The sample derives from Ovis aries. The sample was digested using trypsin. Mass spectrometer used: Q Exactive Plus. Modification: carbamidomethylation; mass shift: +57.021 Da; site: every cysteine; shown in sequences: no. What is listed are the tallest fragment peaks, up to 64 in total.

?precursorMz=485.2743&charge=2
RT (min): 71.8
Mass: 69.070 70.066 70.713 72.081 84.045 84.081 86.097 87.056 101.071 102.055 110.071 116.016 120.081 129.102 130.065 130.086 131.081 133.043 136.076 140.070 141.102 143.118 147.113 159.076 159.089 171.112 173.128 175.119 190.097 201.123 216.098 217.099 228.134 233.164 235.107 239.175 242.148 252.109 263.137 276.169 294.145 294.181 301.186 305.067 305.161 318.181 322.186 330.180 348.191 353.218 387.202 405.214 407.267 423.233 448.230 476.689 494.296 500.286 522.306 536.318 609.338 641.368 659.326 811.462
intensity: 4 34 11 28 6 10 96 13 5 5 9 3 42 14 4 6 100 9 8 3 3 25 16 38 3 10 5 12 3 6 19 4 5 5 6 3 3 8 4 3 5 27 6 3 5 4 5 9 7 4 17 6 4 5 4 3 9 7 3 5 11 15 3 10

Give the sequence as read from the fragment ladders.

A precursor at m/z 485.2743 with charge 2+ means a neutral mass of 968.534 Da.

y ladder (C-terminus first), start = water + proton (19.018):
y1 147.113: +128.095 = K
y2 294.181: +147.068 = F
y3 407.267: +113.086 = L/I
y4 494.296: +87.029 = S
y5 641.368: +147.072 = F
y7 811.462: +170.094 = a gap (could be A + V, or G + L/I, in either order)
From the last y ion to the intact peptide (MH+): 158.08 = a gap (could be A + S, or G + T, in either order)

b series, N-terminal residue first, counted from a proton (1.007):
b2 159.076: +158.069 = a gap (could be A + S, or G + T, in either order)
b3 216.098: +57.022 = G

Joining the ladders at b 216.098 and y 641.368: 113.08 = L/I

Reading, N- to C-terminus: (158.069 Da)GLFSLFK (unresolved stretches are given as masses). Any L could be I.

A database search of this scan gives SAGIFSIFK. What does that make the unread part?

SA weighs 158.069, for the gap of 158.069.
Peptide mass: 968.533 Da (calculated).

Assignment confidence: 99%
Annotated peaks:
| m/z | ion |
|---|---|
| 147.113 | y1 +K |
| 294.181 | y2 +F |
| 407.267 | y3 +I |
| 494.296 | y4 +S |
| 641.368 | y5 +F |
| 811.462 | y7 +GI |
| 159.076 | b2 +SA |
| 216.098 | b3 +G |
| 129.102 | y1-H2O |
| 130.086 | y1-NH3 |
| 276.169 | y2-H2O |
| 131.081 | a2 |
| 143.118 | internal GI-CO |
| 171.112 | internal GI |
| 173.128 | internal SI-CO |
| 201.123 | internal SI |
| 217.099 | internal FS-H2O |
| 235.107 | internal FS |
| 242.148 | internal AGI |
| 318.181 | internal GIF |
| 330.180 | internal IFS-H2O |
| 348.191 | internal IFS |
| 405.214 | internal GIFS |
| 84.081 | imm K-NH3 |
| 86.097 | imm L/I |
| 120.081 | imm F |